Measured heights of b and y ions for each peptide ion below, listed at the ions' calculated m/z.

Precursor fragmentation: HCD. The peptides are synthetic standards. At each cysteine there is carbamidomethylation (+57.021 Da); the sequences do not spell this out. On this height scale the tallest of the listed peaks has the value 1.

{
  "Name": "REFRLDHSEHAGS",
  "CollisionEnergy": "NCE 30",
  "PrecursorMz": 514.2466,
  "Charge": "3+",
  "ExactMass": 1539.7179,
  "mz": [106.050, 163.071, 234.108, 286.151, 371.167, 409.219, 477.749, 521.265, 585.786, 654.316, 689.834, 724.301, 817.432],
  "intensity": [0.107, 0.062, 0.057, 0.038, 0.089, 0.812, 0.053, 0.103, 1.000, 0.857, 0.080, 0.182, 0.052],
  "assignment": ["y1", "y2", "y3", "b2", "y4", "b6(2+)", "b7(2+)", "b8(2+)", "b9(2+)", "b10(2+)", "b11(2+)", "y7", "b6"]
}

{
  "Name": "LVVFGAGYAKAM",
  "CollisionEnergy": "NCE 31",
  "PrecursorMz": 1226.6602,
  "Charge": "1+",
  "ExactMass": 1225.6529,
  "mz": [213.160, 221.095, 312.228, 349.190, 420.228, 459.297, 516.318, 583.291, 587.355, 640.312, 644.377, 711.349, 768.371, 807.440, 878.477, 915.439, 1006.572, 1014.508, 1077.609],
  "intensity": [0.627, 0.106, 0.521, 0.622, 0.396, 0.088, 0.114, 0.213, 0.251, 0.535, 0.498, 0.272, 0.589, 0.497, 0.341, 0.575, 0.129, 0.348, 1.000],
  "assignment": ["b2", "y2", "b3", "y3", "y4", "b4", "b5", "y5", "b6", "y6", "b7", "y7", "y8", "b8", "b9", "y9", "b10", "y10", "b11"]
}

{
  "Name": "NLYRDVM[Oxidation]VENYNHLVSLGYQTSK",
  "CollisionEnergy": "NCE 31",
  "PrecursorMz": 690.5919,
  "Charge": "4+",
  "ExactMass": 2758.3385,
  "mz": [147.113, 228.134, 234.145, 331.666, 335.193, 381.201, 391.198, 454.718, 616.835, 626.305, 626.314, 662.326, 673.857, 683.336, 707.327, 755.388, 761.394, 790.390, 796.420, 812.410, 832.878, 844.744, 876.931, 882.439, 883.452, 889.420, 908.429, 926.465, 982.520, 1007.498, 1095.604, 1232.663, 1346.706],
  "intensity": [0.162, 0.358, 0.191, 0.055, 0.307, 0.047, 0.038, 0.209, 0.167, 0.170, 0.170, 0.298, 0.095, 0.763, 0.048, 0.152, 0.313, 0.115, 0.254, 0.528, 0.060, 0.923, 0.318, 0.149, 1.000, 0.043, 0.383, 0.500, 0.923, 0.113, 0.357, 0.129, 0.054],
  "assignment": ["y1", "b2", "y2", "b5(2+)", "y3", "b6(2+)", "b3", "b7(2+)", "y11(2+)", "b15(3+)", "y5", "b5", "y12(2+)", "y6", "b11(2+)", "y13(2+)", "b6", "y20(3+)", "y7", "y14(2+)", "b13(2+)", "y21(3+)", "y15(2+)", "y22(3+)", "y8", "b14(2+)", "b7", "y16(2+)", "y9", "b8", "y10", "y11", "y12"]
}

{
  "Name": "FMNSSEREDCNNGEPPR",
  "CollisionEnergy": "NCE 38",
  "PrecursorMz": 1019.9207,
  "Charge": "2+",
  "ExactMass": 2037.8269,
  "mz": [175.119, 272.172, 369.224, 672.292, 783.374, 943.405, 1058.432, 1096.436, 1670.617],
  "intensity": [0.248, 0.059, 1.000, 0.160, 0.055, 0.378, 0.158, 0.240, 0.062],
  "assignment": ["y1", "y2", "y3", "y11(2+)", "y7", "y8", "y9", "b9", "b14"]
}

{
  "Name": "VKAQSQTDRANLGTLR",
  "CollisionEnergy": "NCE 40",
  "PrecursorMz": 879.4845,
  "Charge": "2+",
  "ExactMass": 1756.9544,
  "mz": [175.119, 228.171, 288.203, 299.208, 389.251, 427.266, 446.272, 450.772, 508.286, 514.298, 558.810, 559.356, 600.310, 622.839, 642.357, 666.355, 673.399, 685.363, 730.384, 735.887, 743.405, 744.436, 765.903, 829.950, 900.537, 1014.533, 1085.570, 1199.613, 1369.718, 1470.766, 1583.850],
  "intensity": [1.000, 0.338, 0.125, 0.225, 0.062, 0.053, 0.175, 0.336, 0.035, 0.020, 0.028, 0.136, 0.030, 0.030, 0.014, 0.059, 0.139, 0.021, 0.040, 0.024, 0.014, 0.378, 0.112, 0.051, 0.113, 0.051, 0.024, 0.064, 0.025, 0.103, 0.025],
  "assignment": ["y1", "b2", "y2", "b3", "y3", "b4", "y4", "y8(2+)", "y9(2+)", "b5", "y10(2+)", "y5", "b11(2+)", "y11(2+)", "b6", "y12(2+)", "y6", "b13(2+)", "y13(2+)", "b14(2+)", "b7", "y7", "y14(2+)", "y15(2+)", "y8", "b9", "b10", "b11", "b13", "b14", "b15"]
}

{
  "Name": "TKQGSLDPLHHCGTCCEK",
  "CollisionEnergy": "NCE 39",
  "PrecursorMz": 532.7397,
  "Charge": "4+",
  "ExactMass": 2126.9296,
  "mz": [147.113, 230.150, 276.155, 358.208, 436.186, 466.862, 502.262, 526.191, 594.721, 596.217, 651.263, 699.789, 730.373, 754.286, 757.303, 914.316, 1051.375, 1188.434],
  "intensity": [1.000, 0.380, 0.170, 0.224, 0.292, 0.122, 0.189, 0.471, 0.952, 0.309, 0.224, 0.710, 0.181, 0.416, 0.249, 0.807, 0.723, 0.144],
  "assignment": ["y1", "b2", "y2", "b3", "y3", "y11(3+)", "b5", "y8(2+)", "y9(2+)", "y4", "y10(2+)", "y11(2+)", "b7", "y6", "y12(2+)", "y7", "y8", "y9"]
}

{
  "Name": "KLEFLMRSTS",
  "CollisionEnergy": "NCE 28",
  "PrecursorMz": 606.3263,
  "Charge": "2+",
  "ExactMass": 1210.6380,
  "mz": [106.050, 207.098, 242.186, 371.229, 450.231, 459.765, 485.737, 503.281, 518.297, 542.279, 553.805, 581.271, 631.381, 694.355, 762.422, 841.424, 970.466, 1083.550],
  "intensity": [0.017, 0.018, 0.216, 0.124, 0.084, 0.053, 0.016, 0.040, 0.058, 0.017, 0.186, 0.252, 0.067, 0.268, 0.025, 0.544, 1.000, 0.619],
  "assignment": ["y1", "y2", "b2", "b3", "y4", "b7(2+)", "y8(2+)", "b8(2+)", "b4", "y9(2+)", "b9(2+)", "y5", "b5", "y6", "b6", "y7", "y8", "y9"]
}